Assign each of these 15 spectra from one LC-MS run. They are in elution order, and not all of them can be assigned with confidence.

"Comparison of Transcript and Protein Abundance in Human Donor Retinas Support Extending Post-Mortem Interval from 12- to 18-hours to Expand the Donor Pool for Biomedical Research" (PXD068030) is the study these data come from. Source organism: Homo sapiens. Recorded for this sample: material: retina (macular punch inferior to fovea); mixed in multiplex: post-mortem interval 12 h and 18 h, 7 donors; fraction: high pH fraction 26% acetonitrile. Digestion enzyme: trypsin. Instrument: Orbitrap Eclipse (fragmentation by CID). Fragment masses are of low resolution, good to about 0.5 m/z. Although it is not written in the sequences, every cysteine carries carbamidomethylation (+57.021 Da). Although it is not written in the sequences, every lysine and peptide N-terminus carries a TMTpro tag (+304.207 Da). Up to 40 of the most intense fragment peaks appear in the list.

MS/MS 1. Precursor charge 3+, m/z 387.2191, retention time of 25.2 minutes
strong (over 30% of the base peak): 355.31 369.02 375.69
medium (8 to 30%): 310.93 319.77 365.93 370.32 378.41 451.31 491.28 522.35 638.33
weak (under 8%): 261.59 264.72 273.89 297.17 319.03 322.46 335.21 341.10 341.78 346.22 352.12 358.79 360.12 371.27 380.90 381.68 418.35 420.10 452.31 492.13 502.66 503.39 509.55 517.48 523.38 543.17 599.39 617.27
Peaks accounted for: 451.31 = y3, 522.35 = y4, 638.33 = b3, 319.77 = b3^2, 523.38 = y4 iso1
Possible sequences:
#1 FEGAIYR (probable, 85%)
Calculated monoisotopic mass: 1158.6358 Da
Matched intensity: 20%
Cleavages seen: 2 of 6
Protein: Trifunctional purine biosynthetic protein adenosine-3 (GART, P22102)
Position in protein: 412-418

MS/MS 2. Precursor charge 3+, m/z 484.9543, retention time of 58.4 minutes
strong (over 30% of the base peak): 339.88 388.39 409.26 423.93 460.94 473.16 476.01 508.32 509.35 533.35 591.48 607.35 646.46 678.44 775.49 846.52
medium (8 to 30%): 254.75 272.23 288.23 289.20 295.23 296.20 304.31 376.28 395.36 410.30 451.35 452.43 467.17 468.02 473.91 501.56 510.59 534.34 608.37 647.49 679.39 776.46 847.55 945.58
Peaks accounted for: 272.23 = y2, 409.26 = y3, 508.32 = y4, 254.75 = y4^2, 607.35 = y5, 304.31 = y5^2, 678.44 = y6, 339.88 = y6^2, 460.94 = y8^2, 533.35 = b2, 646.46 = b3, 775.49 = b4, 846.52 = b5, 423.93 = b5^2, 945.58 = b6, 473.16 = b6^2, 591.48 = b8^2, 395.36 = y7-H2O^2, 410.30 = y3 iso1, 509.35 = y4 iso1, 534.34 = b2 iso1, 608.37 = y5 iso1, 647.49 = b3 iso1, 679.39 = y6 iso1, 776.46 = b4 iso1, 847.55 = b5 iso1
Possible sequences:
#1 LDIEAVVHPR (confident, 99%)
Calculated monoisotopic mass: 1451.8421 Da
Matched intensity: 77%
Cleavages seen: 7 of 9
Protein: A-kinase anchor protein 11 (AKAP11, Q9UKA4)
Position in protein: 1304-1313

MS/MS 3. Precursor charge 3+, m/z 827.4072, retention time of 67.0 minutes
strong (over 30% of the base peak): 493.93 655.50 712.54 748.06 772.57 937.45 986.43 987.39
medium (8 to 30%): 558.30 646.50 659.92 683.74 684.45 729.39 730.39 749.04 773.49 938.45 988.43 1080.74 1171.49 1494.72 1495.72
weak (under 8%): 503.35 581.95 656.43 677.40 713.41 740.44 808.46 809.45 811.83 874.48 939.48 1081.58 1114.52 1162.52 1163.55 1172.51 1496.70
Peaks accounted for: 503.35 = y4, 729.39 = y6, 986.43 = y8, 493.93 = y8^2, 1114.52 = y10, 1171.49 = y11, 659.92 = y12^2, 772.57 = y14^2, 677.40 = b3, 808.46 = b4, 937.45 = b5, 1162.52 = b7, 581.95 = b7^2, 655.50 = b8^2, 683.74 = b9^2, 712.54 = b10^2, 1494.72 = b11, 748.06 = b11^2, 1080.74 = b17-H2O^2, 730.39 = y6 iso1, 938.45 = b5 iso1, 987.39 = y8 iso1, 1163.55 = b7 iso1, 1172.51 = y11 iso1, 1495.72 = b11 iso1
Possible sequences:
#1 MIQMEPQFGGAPCPETVQR (confident, 99%)
Calculated monoisotopic mass: 2479.1983 Da
Matched intensity: 85%
Cleavages seen: 10 of 18
Protein: Spondin-1 (SPON1, Q9HCB6)
Position in protein: 694-712

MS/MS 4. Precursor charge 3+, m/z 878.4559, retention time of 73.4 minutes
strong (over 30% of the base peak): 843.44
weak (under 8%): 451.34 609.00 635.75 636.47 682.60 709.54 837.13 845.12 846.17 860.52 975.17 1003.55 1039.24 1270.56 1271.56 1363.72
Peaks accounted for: 1270.56 = y12, 609.00 = b9^2, 1271.56 = y12 iso1
Possible sequences:
#1 IVSQNVGDVFPGIQDSGQDTPR (possible, 60%)

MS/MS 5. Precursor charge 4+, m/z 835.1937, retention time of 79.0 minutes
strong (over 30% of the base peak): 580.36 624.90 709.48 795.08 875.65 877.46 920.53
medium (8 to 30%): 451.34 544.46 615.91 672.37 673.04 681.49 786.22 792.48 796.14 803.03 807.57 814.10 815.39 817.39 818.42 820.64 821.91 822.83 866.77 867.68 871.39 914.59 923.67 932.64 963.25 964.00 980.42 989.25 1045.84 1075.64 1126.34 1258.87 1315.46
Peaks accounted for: 451.34 = y1, 580.36 = y2, 709.48 = y3, 544.46 = y6^2, 875.65 = y12^2, 989.25 = y14^2, 1045.84 = y15^2, 624.90 = b8^2, 795.08 = b11^2, 1075.64 = b16^2, 1126.34 = b17^2, 1258.87 = b19^2, 1315.46 = b20^2, 786.22 = b11-H2O^2
Possible sequences:
#1 QLTEEQNTLNISFQQATHQLEEK (probable, 90%)
Calculated monoisotopic mass: 3336.7447 Da
Matched intensity: 48%
Cleavages seen: 9 of 22
Protein: Golgin subfamily A member 4 (GOLGA4, Q13439)
Position in protein: 1280-1302

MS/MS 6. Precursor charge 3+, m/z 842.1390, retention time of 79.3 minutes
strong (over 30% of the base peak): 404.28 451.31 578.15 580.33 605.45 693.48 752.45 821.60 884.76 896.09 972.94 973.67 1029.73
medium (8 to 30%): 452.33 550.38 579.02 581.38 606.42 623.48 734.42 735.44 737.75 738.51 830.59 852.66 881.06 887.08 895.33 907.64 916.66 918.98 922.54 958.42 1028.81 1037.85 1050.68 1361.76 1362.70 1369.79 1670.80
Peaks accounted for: 451.31 = y1, 580.33 = y2, 693.48 = y3, 821.60 = y4, 922.54 = y5, 1050.68 = y6, 404.28 = b1, 1361.76 = b10, 737.75 = b11^2, 852.66 = b13^2, 916.66 = b14^2, 972.94 = b15^2, 1037.85 = b16^2, 907.64 = b14-H2O^2, 1028.81 = b16-H2O^2, 452.33 = y1 iso1, 581.38 = y2 iso1, 1362.70 = b10 iso1
Possible sequences:
#1 VPETSSLDLDIQTQLEK (confident, 99%)
Calculated monoisotopic mass: 2523.3929 Da
Matched intensity: 48%
Cleavages seen: 8 of 16
Protein: PEX5-related protein (PEX5L, Q8IYB4)
Position in protein: 160-176

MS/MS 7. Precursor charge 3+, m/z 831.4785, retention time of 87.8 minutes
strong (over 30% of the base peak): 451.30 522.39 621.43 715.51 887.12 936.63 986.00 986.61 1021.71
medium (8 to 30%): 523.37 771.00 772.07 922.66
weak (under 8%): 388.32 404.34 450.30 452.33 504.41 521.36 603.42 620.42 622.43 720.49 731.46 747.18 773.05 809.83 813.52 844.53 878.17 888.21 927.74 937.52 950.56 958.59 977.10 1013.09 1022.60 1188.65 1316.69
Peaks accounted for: 451.30 = y1, 522.39 = y2, 621.43 = y3, 720.49 = y4, 950.56 = y6, 404.34 = b1, 731.46 = b4, 844.53 = b5, 958.59 = b6, 1188.65 = b8, 1316.69 = b9, 715.51 = b10^2, 772.07 = b11^2, 887.12 = b13^2, 936.63 = b14^2, 986.00 = b15^2, 1021.71 = b16^2, 878.17 = b13-H2O^2, 977.10 = b15-H2O^2, 452.33 = y1 iso1, 523.37 = y2 iso1, 622.43 = y3 iso1
Possible sequences:
#1 VQAQLNTEQLLDDVVAK (confident, 99%)
Calculated monoisotopic mass: 2491.4143 Da
Matched intensity: 79%
Cleavages seen: 12 of 16
Protein: UAP56-interacting factor (FYTTD1, Q96QD9)
Position in protein: 199-215

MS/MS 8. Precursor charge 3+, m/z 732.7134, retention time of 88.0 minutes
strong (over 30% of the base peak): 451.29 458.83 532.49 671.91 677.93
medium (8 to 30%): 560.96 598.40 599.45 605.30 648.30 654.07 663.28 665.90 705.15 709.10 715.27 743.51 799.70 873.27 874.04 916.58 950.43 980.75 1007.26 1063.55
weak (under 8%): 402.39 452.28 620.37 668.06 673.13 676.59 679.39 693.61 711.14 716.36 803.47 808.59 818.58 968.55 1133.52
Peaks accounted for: 1133.52 = y11, 803.47 = b5, 916.58 = b6, 458.83 = b6^2, 1063.55 = b7, 532.49 = b7^2, 560.96 = b8^2, 709.10 = b11^2, 808.59 = b13^2, 873.27 = b14^2, 980.75 = b16^2, 799.70 = b13-H2O^2, 1007.26 = b17-H2O^2
Possible sequences:
#1 AVAEQLFGPQAQAENTAF (possible, 60%)

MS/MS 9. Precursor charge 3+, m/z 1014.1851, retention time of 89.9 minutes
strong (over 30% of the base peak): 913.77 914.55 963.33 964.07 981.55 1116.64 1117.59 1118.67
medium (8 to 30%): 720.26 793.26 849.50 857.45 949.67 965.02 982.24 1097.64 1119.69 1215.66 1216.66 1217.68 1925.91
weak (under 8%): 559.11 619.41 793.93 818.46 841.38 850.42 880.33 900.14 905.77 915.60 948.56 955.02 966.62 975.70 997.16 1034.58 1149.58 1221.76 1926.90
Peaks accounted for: 619.41 = y5, 849.50 = y7, 948.56 = y8, 1116.64 = y10, 559.11 = y10^2, 1215.66 = y11, 1117.59 = y19^2, 913.77 = b13^2, 963.33 = b14^2, 850.42 = y7 iso1
Possible sequences:
#1 ASSPCPEFEQFQIVPAVETPYLAR (probable, 90%)
Calculated monoisotopic mass: 3039.5336 Da
Matched intensity: 37%
Cleavages seen: 6 of 23
Protein: Kinesin-like protein KIF1B (KIF1B, O60333)
Position in protein: 1657-1680

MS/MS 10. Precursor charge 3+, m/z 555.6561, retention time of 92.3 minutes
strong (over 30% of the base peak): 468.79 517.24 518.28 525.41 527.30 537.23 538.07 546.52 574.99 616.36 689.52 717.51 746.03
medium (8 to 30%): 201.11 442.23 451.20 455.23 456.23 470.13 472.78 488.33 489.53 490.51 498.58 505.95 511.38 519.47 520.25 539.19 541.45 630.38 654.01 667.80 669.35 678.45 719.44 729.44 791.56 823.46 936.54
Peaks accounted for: 488.33 = y4, 729.44 = y6, 823.46 = b4, 936.54 = b5, 468.79 = b5^2, 525.41 = b6^2, 654.01 = b8^2, 689.52 = b9^2, 746.03 = b10^2, 616.36 = y5 or y10^2
Possible sequences:
#1 EELFLLQEALR (probable, 90%)
Calculated monoisotopic mass: 1663.9470 Da
Matched intensity: 27%
Cleavages seen: 7 of 10
Protein: Kinesin-like protein KIF21B (KIF21B, O75037)
Position in protein: 948-958

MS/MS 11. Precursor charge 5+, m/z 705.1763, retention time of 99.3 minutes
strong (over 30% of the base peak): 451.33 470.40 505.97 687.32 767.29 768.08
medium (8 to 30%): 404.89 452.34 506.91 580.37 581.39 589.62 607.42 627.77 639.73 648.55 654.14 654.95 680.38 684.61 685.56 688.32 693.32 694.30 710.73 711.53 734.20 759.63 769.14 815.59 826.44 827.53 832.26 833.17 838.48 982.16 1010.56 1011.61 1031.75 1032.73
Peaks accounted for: 451.33 = y1, 607.42 = y3, 684.61 = y9^2, 734.20 = y10^2, 826.44 = b5, 470.40 = b6^2, 1010.56 = b7, 505.97 = b7^2, 452.34 = y1 iso1, 1011.61 = b7 iso1
Possible sequences:
#1 GTVTYIAPPGNYDTSDVVLELEFEGVK (probable, 90%)
Calculated monoisotopic mass: 3520.8474 Da
Matched intensity: 40%
Cleavages seen: 7 of 26
Protein: V-type proton ATPase catalytic subunit A (ATP6V1A, P38606)
Position in protein: 174-200

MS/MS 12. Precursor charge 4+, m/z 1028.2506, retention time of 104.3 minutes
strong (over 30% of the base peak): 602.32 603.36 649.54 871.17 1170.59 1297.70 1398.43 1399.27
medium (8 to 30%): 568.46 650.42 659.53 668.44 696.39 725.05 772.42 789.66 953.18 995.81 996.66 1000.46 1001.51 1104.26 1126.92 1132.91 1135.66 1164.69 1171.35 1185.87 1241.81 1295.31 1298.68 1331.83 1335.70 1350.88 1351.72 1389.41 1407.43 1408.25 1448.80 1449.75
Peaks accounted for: 602.32 = y5, 772.42 = y7, 1000.46 = y9, 1297.70 = y12, 649.54 = y12^2, 871.17 = y16^2, 1104.26 = y20^2, 1331.83 = y23^2, 1135.66 = b7, 568.46 = b7^2, 1335.70 = b9, 1448.80 = b10, 789.66 = b11^2, 1350.88 = b20^2, 1407.43 = b21^2, 1398.43 = b21-H2O^2, 1185.87 = y21^2 or b17^2, 603.36 = y5 iso1, 1001.51 = y9 iso1, 1298.68 = y12 iso1, 1449.75 = b10 iso1
Possible sequences:
#1 QTWESQASLIEYYSDYTENSIPTVDLGIPNTDR (probable, 90%)
Calculated monoisotopic mass: 4108.9714 Da
Matched intensity: 62%
Cleavages seen: 11 of 32
Protein: Beta-1,3-glucosyltransferase (B3GLCT, Q6Y288)
Position in protein: 289-321

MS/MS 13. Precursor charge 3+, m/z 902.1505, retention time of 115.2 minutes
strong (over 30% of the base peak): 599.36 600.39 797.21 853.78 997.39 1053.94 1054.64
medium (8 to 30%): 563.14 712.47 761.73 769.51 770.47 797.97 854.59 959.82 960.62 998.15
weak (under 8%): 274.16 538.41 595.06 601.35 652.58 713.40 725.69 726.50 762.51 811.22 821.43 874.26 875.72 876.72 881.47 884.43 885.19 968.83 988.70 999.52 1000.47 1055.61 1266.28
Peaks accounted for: 274.16 = y2, 599.36 = y5, 712.47 = y6, 769.51 = y7, 999.52 = y9, 761.73 = b11^2, 797.21 = b12^2, 853.78 = b13^2, 968.83 = b15^2, 997.39 = b16^2, 1053.94 = b17^2, 881.47 = y8-NH3, 959.82 = b15-H2O^2, 600.39 = y5 iso1, 770.47 = y7 iso1, 1000.47 = y9 iso1
Possible sequences:
#1 GLNEDELLDFAALTEGLPLDVR (possible, 60%)

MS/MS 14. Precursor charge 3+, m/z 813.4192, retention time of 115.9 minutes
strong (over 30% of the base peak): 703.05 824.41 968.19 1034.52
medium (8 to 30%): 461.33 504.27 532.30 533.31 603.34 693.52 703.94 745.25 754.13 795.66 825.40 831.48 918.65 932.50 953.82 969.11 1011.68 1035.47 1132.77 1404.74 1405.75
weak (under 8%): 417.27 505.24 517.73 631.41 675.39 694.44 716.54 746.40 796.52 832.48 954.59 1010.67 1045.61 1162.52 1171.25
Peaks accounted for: 417.27 = y3, 504.27 = y4, 603.34 = y5, 716.54 = y6, 831.48 = y7, 932.50 = y8, 1045.61 = y9, 1404.74 = y12, 703.05 = y12^2, 824.41 = b5, 461.33 = b6^2, 1034.52 = b7, 517.73 = b7^2, 754.13 = b11^2, 918.65 = b14^2, 968.19 = b15^2, 1011.68 = b16^2, 1132.77 = b18^2, 675.39 = b4-H2O, 795.66 = b12-H2O^2, 505.24 = y4 iso1, 825.40 = b5 iso1, 832.48 = y7 iso1, 1035.47 = b7 iso1, 1405.75 = y12 iso1
Possible sequences:
#1 DDASMPLPFDLTDIVSELR (confident, 99%)
Calculated monoisotopic mass: 2437.2371 Da
Matched intensity: 76%
Cleavages seen: 11 of 18
Protein: Alpha-ketoglutarate-dependent dioxygenase FTO (FTO, Q9C0B1)
Position in protein: 479-497

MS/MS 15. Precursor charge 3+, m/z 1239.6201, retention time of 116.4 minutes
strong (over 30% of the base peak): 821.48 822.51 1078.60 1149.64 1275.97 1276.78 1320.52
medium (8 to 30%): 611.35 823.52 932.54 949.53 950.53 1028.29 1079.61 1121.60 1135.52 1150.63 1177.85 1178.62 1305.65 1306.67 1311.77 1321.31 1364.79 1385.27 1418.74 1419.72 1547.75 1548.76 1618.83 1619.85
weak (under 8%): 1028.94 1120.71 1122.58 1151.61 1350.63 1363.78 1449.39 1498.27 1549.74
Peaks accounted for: 611.35 = y2, 821.48 = y4, 949.53 = y5, 1078.60 = y6, 1149.64 = y7, 1363.78 = y9, 1135.52 = b7, 1305.65 = b9, 1418.74 = b10, 1547.75 = b11, 1618.83 = b12, 1028.29 = b15^2, 1177.85 = b17^2, 1320.52 = b20^2, 932.54 = y5-NH3, 1275.97 = b19-H2O^2, 822.51 = y4 iso1, 950.53 = y5 iso1, 1079.61 = y6 iso1, 1150.63 = y7 iso1, 1306.67 = b9 iso1, 1419.72 = b10 iso1, 1548.76 = b11 iso1, 1619.85 = b12 iso1
Possible sequences:
#1 TQDQDENVALEACEFWLTLAEQPICK (probable, 90%)
Calculated monoisotopic mass: 3715.8359 Da
Matched intensity: 73%
Cleavages seen: 12 of 25
Protein: Transportin-1 (TNPO1, Q92973)
Position in protein: 273-298